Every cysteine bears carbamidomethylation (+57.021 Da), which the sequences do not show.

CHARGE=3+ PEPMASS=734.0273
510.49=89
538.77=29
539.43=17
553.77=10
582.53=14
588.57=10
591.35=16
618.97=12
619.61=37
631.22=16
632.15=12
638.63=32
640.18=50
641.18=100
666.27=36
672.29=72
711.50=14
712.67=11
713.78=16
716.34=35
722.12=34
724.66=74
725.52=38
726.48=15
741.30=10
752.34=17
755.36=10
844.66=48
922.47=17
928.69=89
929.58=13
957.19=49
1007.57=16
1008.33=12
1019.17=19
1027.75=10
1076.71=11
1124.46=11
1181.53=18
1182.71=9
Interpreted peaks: -
Shortlist: no confident match
Neutral mass: 2199.060 Da

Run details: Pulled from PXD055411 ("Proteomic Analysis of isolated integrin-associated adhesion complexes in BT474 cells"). organism=Homo sapiens. Instrument: LTQ FT. Fragment masses are of low resolution, good to about 0.5 m/z.